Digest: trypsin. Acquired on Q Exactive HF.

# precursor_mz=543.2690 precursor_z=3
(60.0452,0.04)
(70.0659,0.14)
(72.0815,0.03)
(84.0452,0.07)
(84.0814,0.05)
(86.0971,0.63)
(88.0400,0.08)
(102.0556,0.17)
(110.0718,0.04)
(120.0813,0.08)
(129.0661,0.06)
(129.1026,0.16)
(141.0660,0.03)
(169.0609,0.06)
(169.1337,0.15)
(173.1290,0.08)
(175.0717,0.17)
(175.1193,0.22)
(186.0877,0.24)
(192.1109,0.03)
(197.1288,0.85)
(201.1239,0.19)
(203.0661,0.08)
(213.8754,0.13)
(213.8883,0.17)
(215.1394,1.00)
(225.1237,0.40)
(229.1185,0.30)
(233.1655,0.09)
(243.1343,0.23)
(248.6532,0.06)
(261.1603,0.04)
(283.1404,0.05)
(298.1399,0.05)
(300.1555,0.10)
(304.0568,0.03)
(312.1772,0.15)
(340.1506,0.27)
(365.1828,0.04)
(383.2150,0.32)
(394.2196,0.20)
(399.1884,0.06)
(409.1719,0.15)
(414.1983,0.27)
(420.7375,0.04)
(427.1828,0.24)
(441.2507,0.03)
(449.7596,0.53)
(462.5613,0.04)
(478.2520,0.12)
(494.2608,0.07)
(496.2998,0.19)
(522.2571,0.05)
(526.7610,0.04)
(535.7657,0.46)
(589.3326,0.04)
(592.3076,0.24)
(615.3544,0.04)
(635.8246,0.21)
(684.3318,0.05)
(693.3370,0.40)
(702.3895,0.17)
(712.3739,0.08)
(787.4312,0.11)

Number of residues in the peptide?
14 amino acid residues.

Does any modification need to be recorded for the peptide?
No modification to report.

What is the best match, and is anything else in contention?
EIDSIDDKSELAHR, 99%

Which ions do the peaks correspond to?
175.1193	y1
312.1772	y2
383.2150	y3
192.1109	y3 2+
496.2998	y4
248.6532	y4 2+
712.3739	y6
420.7375	y7 2+
478.2520	y8 2+
535.7657	y9 2+
592.3076	y10 2+
635.8246	y11 2+
693.3370	y12 2+
462.5613	y12 3+
243.1343	b2
526.7610	y9-H2O 2+
684.3318	y12-H2O 2+
225.1237	b2-H2O
340.1506	b3-H2O
427.1828	b4-H2O
102.0556	a1
215.1394	a2
173.1290	internal-SI-CO
175.0717	internal-DS-CO
201.1239	internal-SI
203.0661	internal-DS
229.1185	internal-ID
60.0452	imm. S
84.0452	imm. E-H2O
84.0814	imm. K-NH3
86.0971	imm. L/I
88.0400	imm. D
110.0718	imm. H